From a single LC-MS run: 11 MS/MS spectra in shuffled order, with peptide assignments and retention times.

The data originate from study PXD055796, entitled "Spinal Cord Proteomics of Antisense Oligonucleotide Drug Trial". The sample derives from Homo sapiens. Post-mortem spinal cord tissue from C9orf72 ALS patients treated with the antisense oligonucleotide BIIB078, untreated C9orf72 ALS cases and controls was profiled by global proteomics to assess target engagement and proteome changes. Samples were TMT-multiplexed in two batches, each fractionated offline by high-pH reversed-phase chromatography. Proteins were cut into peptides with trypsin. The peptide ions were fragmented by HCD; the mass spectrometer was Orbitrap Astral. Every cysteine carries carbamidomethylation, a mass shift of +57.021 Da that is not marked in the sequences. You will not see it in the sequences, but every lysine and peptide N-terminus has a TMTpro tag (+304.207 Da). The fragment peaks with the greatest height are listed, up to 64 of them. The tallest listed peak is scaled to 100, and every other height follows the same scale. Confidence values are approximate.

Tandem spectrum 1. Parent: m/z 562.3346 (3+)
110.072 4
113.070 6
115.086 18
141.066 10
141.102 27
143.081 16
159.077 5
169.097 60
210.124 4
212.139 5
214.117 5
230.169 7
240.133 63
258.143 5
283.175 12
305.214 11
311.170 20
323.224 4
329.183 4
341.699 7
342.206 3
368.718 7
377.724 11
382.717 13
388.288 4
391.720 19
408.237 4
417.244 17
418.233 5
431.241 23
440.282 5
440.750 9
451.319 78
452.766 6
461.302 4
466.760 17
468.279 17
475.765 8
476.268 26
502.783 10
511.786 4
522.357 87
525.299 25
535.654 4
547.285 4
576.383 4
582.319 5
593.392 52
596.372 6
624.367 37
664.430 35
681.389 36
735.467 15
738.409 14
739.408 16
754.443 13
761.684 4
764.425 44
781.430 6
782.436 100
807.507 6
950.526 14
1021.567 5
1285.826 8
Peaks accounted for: 782.436 = b5, 522.357 = y2, 451.319 = y1, 240.133 = int. PAA, 169.097 = int. PA, 593.392 = y3, 764.425 = b5-H2O, 624.367 = b3, 681.389 = b4, 664.430 = y4, 141.102 = int. PA-CO, 525.299 = b2, 311.170 = int. PAAA, 115.086 = int. AA-CO, 468.279 = b1, 143.081 = int. AA, 735.467 = y5, 950.526 = b7, 754.443 = a5, 305.214 = tag ion, 141.066 = int. GT-H2O, 596.372 = a3, 258.143 = int. VGT, 214.117 = int. GVG, 440.282 = a1, 1021.567 = b8, 159.077 = int. GT
Peptide: YGVGTPAAAAAK
Assignment confidence: confident, 99%
Retention time: 4.3 min

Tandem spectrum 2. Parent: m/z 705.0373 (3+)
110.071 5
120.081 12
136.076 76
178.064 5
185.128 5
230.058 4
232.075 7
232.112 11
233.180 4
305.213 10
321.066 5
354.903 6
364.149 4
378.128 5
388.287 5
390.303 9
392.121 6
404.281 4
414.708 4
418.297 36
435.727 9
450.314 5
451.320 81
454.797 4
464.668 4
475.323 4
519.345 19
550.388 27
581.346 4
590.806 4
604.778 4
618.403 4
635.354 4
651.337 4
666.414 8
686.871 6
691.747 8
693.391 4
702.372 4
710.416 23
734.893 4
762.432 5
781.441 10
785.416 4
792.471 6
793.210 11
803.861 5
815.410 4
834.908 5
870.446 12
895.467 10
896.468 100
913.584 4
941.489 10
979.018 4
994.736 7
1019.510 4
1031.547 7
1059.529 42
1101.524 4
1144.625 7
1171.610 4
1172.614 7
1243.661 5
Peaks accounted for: 896.468 = b5, 451.320 = y1, 136.076 = imm. Y, 1059.529 = b6, 418.297 = b1, 550.388 = y2, 710.416 = y3, 519.345 = b2, 870.446 = y4, 120.081 = imm. F, 941.489 = y5, 781.441 = b4, 305.213 = tag ion, 435.727 = y4^2+, 390.303 = a1, 666.414 = b3, 1172.614 = b7, 1144.625 = a7, 232.075 = int. AC, 185.128 = int. IA, 1243.661 = b8, 378.128 = int. FDD, 321.066 = int. CC, 364.149 = int. TFD, 693.391 = y3-NH3
Peptide: ITFDDYIACCVK
Assignment confidence: confident, 99%
Retention time: 11.4 min

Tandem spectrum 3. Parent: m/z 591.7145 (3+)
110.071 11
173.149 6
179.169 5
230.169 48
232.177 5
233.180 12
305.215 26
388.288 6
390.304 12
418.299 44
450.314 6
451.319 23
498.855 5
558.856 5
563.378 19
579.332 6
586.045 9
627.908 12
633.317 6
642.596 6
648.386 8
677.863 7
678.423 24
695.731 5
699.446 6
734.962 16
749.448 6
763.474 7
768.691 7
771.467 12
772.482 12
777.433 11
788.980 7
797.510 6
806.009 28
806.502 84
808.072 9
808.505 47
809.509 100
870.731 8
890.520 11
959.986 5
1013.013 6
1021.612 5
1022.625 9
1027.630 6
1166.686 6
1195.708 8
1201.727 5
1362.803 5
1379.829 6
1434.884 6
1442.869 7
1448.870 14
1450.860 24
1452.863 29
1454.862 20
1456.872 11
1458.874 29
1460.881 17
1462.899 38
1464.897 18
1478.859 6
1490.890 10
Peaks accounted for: 418.299 = b1, 305.215 = tag ion, 678.423 = y6^2+, 451.319 = y1, 563.378 = y4^2+, 390.304 = a1, 890.520 = b5, 777.433 = b4, 586.045 = parent-NH3^3+, 648.386 = b3, 498.855 = y3^2+
Peptide: LTEELKK
Assignment confidence: confident, 98%
Retention time: 5.2 min

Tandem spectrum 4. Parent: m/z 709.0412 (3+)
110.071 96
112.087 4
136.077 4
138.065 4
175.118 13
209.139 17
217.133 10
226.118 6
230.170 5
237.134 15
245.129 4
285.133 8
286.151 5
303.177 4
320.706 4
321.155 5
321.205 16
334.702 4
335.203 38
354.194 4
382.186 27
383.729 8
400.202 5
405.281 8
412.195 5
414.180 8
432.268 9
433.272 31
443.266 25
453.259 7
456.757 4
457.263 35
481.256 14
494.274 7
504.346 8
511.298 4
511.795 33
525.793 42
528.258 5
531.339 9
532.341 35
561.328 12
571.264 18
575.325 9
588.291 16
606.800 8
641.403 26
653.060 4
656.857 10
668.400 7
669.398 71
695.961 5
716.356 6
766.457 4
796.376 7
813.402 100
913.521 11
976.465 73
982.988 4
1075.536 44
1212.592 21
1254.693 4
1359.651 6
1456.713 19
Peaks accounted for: 813.402 = y7, 110.071 = imm. H, 976.465 = y8, 669.398 = b3, 1075.536 = y9, 525.793 = b6^2+, 335.203 = b3^2+, 532.341 = b2, 457.263 = b5^2+, 433.272 = b1, 382.186 = int. HPF, 641.403 = a3, 1212.592 = y10, 1456.713 = y12, 571.264 = y5-NH3, 209.139 = int. VH-CO, 588.291 = y5, 237.134 = int. VH, 481.256 = int. VHPF, 175.118 = y1, 913.521 = b5, 217.133 = int. PF-CO, 656.857 = b8^2+, 575.325 = b7^2+, 504.346 = a2, 414.180 = int. QPGM, 285.133 = int. FH, 606.800 = y10^2+, 405.281 = a1, 383.729 = b4^2+, 796.376 = y7-NH3, 226.118 = int. PQ, 716.356 = y6, 1359.651 = y11, 286.151 = y2-NH3, 136.077 = imm. Y, 245.129 = int. PF, 303.177 = y2, 766.457 = b4, 112.087 = imm. R-NH3
Peptide: QVHPFHVYPQPGMQR
Assignment confidence: confident, 99%
Retention time: 2.8 min

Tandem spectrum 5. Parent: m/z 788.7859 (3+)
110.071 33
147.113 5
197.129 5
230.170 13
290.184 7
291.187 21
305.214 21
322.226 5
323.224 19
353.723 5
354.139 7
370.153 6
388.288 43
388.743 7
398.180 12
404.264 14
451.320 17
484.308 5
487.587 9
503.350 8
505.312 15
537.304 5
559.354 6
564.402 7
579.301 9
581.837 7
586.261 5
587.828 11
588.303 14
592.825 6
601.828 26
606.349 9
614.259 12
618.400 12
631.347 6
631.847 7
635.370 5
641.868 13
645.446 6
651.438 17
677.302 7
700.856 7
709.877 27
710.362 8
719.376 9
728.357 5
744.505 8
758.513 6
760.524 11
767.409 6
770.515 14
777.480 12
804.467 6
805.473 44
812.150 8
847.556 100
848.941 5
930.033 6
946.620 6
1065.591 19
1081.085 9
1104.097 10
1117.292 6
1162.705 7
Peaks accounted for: 847.556 = y5, 805.473 = b6, 110.071 = imm. H, 709.877 = b11^2+, 601.828 = b9^2+, 305.214 = tag ion, 1065.591 = b8, 651.438 = y3, 451.320 = y1, 641.868 = y9-NH3^2+, 398.180 = int. PYH, 614.259 = int. PYHSE, 777.480 = a6, 354.139 = int. HSE, 700.856 = b11-H2O^2+, 1162.705 = y8, 564.402 = y2, 592.825 = b9-H2O^2+, 946.620 = y6, 197.129 = int. VP, 635.370 = b4
Peptide: TAASGIPYHSEVPVSLK
Assignment confidence: confident, 99%
Retention time: 5.5 min

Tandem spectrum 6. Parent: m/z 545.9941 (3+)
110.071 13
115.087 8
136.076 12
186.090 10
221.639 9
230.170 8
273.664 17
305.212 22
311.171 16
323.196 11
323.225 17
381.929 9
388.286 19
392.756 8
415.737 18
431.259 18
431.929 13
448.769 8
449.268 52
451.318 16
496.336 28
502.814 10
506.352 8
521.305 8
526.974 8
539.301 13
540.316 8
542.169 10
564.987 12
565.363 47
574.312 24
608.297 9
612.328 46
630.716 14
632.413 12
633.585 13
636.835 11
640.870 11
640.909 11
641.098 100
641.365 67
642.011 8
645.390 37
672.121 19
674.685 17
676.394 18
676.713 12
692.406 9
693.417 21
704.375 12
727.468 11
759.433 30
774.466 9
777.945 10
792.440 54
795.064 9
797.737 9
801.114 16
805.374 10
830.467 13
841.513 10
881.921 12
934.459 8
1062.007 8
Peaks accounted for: 449.268 = b2, 565.363 = y2, 645.390 = b4, 759.433 = b5, 305.212 = tag ion, 693.417 = y3, 431.259 = b2-H2O, 676.394 = y3-NH3, 311.171 = int. PVN, 451.318 = y1, 830.467 = b6, 540.316 = parent-NH3^3+
Peptide: GSPVNALQNK
Assignment confidence: confident, 99%
Retention time: 4.3 min

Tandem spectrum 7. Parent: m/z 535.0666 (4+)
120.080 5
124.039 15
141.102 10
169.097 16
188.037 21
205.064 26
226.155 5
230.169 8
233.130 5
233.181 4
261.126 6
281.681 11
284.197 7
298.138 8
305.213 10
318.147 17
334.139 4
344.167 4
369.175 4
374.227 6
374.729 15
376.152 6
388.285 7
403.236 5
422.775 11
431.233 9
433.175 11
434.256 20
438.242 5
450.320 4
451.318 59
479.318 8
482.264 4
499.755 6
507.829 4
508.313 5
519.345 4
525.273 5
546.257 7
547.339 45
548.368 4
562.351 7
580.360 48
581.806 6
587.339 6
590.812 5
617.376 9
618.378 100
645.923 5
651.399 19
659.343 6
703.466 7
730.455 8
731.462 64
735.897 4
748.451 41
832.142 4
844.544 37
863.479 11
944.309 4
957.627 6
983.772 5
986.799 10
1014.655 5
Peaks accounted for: 618.378 = b3, 731.462 = b4, 451.318 = y1, 580.360 = y2, 547.339 = b2, 748.451 = y4, 844.544 = b5, 205.064 = int. GM[+15.9949], 434.256 = b1, 651.399 = y3, 318.147 = int. LGM[+15.9949], 169.097 = int. PA, 374.729 = y4^2+, 433.175 = int. GM[+15.9949]LD, 281.681 = y2-H2O^2+, 863.479 = y5, 305.213 = tag ion, 141.102 = int. PA-CO, 431.233 = int. LLGM[+15.9949], 298.138 = int. PAE, 703.466 = a4, 562.351 = y2-H2O, 284.197 = int. LLG, 957.627 = b6, 261.126 = int. M[+15.9949]L, 376.152 = int. M[+15.9949]LD, 581.806 = y8-H2O^2+, 233.130 = int. M[+15.9949]L-CO, 590.812 = y8^2+, 1014.655 = b7, 519.345 = a2
Peptide: ELAILLGM[+15.9949]LDPAEK
Assignment confidence: confident, 99%
Retention time: 15.2 min

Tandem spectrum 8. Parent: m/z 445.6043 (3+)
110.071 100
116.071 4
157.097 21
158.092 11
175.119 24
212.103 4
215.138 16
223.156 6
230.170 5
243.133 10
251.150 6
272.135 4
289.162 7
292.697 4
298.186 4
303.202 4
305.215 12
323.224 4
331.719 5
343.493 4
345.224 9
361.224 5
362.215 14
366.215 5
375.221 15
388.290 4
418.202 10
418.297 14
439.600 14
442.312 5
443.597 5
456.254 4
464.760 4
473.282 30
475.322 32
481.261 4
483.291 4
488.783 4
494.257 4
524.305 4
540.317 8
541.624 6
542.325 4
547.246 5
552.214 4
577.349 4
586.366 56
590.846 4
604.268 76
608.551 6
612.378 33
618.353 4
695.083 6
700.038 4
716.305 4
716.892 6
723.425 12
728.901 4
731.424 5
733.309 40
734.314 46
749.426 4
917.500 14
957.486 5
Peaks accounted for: 110.071 = imm. H, 586.366 = y5, 612.378 = b3, 475.322 = b2, 473.282 = y4, 175.119 = y1, 375.221 = b4^2+, 439.600 = parent-H2O^3+, 917.500 = y8, 418.297 = b1, 362.215 = y6^2+, 723.425 = y6, 305.215 = tag ion, 158.092 = y1-NH3, 345.224 = y3, 251.150 = int. HL, 223.156 = int. HL-CO, 366.215 = b4-H2O^2+, 731.424 = b4-H2O, 456.254 = y4-NH3, 524.305 = b7^2+
Peptide: LGHHLQGLR
Assignment confidence: confident, 99%
Retention time: 1.7 min

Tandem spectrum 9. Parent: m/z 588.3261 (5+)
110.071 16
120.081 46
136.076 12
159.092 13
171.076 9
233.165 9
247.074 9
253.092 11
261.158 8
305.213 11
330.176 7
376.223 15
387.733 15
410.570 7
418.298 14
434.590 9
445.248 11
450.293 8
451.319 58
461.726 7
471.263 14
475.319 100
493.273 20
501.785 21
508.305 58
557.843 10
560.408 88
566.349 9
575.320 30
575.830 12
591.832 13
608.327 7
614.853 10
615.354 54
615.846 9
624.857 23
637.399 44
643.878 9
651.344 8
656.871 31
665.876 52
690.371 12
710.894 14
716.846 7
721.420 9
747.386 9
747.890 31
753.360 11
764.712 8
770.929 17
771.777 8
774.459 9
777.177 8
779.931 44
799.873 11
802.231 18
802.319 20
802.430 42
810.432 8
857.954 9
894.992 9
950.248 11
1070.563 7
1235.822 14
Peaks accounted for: 508.305 = b3^2+, 451.319 = y1, 615.354 = b5^2+, 665.876 = b6^2+, 120.081 = imm. F, 779.931 = b8^2+, 637.399 = y2, 747.890 = y9^2+, 656.871 = b6-H2O^2+, 575.320 = y6^2+, 624.857 = y7^2+, 501.785 = y5^2+, 493.273 = y5-NH3^2+, 770.929 = b8-H2O^2+, 110.071 = imm. H, 387.733 = y3^2+, 159.092 = imm. W, 136.076 = imm. Y, 690.371 = y8^2+, 445.248 = y4^2+, 253.092 = int. DH, 305.213 = tag ion, 557.843 = b4^2+, 233.165 = int. FL-CO, 894.992 = b10^2+, 615.846 = y7-H2O^2+, 774.459 = y3, 247.074 = int. DM, 261.158 = int. FL
Peptide: KYDVDTLDMVFLDHWK
Assignment confidence: confident, 99%
Retention time: 13.4 min

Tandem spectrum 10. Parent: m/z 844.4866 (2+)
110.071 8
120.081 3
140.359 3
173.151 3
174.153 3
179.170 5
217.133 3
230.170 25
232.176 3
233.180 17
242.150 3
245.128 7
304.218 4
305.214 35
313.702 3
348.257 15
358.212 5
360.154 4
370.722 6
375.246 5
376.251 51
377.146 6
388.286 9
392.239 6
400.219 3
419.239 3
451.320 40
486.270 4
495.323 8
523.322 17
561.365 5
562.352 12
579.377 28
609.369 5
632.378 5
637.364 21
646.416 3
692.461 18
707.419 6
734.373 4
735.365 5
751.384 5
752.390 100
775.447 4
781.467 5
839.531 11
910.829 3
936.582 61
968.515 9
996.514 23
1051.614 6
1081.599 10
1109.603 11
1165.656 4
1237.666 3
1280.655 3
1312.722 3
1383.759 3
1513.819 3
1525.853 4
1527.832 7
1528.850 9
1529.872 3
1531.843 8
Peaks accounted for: 752.390 = b4, 936.582 = y5, 376.251 = b1, 451.320 = y1, 305.214 = tag ion, 579.377 = y2, 996.514 = b6, 637.364 = b3, 692.461 = y3, 523.322 = b2, 348.257 = a1, 562.352 = y2-NH3, 1109.603 = b7, 839.531 = y4, 1081.599 = a7, 968.515 = a6, 495.323 = a2, 245.128 = int. PF, 377.146 = int. FND, 1051.614 = y6, 609.369 = a3, 561.365 = y2-H2O, 358.212 = int. PFI, 735.365 = b4-NH3, 734.373 = b4-H2O, 1165.656 = y7, 360.154 = int. DPF, 486.270 = int. PFIQ, 120.081 = imm. F, 242.150 = int. IQ, 217.133 = int. PF-CO, 1237.666 = b8, 1312.722 = y8
Peptide: AFNDPFIQK
Assignment confidence: confident, 99%
Retention time: 9.3 min

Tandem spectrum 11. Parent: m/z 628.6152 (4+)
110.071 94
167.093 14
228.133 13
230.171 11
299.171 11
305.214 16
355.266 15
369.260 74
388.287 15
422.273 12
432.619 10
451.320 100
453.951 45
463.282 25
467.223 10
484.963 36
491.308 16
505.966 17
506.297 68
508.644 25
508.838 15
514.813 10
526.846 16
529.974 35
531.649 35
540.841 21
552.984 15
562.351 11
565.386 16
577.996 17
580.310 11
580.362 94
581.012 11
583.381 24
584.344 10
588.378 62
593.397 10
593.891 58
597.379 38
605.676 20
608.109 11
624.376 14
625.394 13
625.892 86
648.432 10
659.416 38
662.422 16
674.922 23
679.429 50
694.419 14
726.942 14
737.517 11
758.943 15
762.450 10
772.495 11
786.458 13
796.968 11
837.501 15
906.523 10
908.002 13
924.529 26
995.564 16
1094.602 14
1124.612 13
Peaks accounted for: 451.320 = y1, 580.362 = y2, 110.071 = imm. H, 625.892 = b6^2+, 369.260 = b1^2+, 506.297 = b8^3+, 588.378 = b5-H2O^2+, 679.429 = y3, 597.379 = b5^2+, 529.974 = b9^3+, 924.529 = y6, 463.282 = b7^3+, 540.841 = b4^2+, 577.996 = b11^3+, 995.564 = y7, 491.308 = b3^2+, 305.214 = tag ion, 758.943 = b8^2+, 837.501 = y5, 694.419 = b7^2+, 1124.612 = y8, 908.002 = b12-H2O^2+, 562.351 = y2-H2O, 737.517 = b1, 906.523 = y6-H2O
Peptide: KPM[+15.9949]VLGHEASGTVEK
Assignment confidence: confident, 99%
Retention time: 3.1 min